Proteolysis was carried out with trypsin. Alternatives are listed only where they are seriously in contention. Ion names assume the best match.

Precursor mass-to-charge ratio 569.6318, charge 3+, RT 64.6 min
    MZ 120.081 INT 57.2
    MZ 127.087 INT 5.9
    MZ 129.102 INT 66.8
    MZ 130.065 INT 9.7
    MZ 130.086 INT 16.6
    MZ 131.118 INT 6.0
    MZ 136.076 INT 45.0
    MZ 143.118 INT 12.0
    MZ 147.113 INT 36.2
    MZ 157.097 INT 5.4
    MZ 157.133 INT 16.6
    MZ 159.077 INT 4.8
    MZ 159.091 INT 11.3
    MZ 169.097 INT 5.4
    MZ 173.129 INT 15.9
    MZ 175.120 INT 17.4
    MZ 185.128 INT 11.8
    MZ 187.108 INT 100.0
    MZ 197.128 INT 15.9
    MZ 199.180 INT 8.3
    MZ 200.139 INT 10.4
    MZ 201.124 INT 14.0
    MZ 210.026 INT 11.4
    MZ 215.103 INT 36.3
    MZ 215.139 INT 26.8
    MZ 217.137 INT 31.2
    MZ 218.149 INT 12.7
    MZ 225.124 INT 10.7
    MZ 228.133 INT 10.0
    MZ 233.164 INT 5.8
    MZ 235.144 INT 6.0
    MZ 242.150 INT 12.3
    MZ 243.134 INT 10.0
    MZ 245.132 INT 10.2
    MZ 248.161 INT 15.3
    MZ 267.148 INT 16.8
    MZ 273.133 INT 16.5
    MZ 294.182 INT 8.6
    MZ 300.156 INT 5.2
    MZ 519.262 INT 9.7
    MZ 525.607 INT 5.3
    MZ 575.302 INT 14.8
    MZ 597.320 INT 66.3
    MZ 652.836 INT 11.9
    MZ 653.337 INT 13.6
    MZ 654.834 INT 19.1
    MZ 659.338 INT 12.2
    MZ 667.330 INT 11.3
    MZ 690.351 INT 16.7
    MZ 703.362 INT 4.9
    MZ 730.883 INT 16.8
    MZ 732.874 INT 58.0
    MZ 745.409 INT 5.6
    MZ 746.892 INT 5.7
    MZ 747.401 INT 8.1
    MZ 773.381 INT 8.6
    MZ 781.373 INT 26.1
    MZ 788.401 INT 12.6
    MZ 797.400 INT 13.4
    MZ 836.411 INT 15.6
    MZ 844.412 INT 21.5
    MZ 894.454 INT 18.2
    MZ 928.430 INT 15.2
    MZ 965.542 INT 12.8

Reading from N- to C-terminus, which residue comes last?
Lysine (K)

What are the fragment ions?
147.113: y_1, 248.161: y_2, 965.542: y_8, 597.320: y_10++, 654.834: y_11++, 690.351: y_12++, 746.892: y_13++, 215.103: b_2, 129.102: y_1-H2O, 130.086: y_1-NH3, 215.139: y_4-NH3++, 187.108: a_2, 300.156: internal LAD, 136.076: imm Y, 747.401: y_13++ 13C

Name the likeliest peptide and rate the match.
DVLADPMYNNKVVTK
How sure: 0.99
Alternatives: none

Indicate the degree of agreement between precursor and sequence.
By calculation the m/z is 569.6309, which means an error of +1.6 ppm.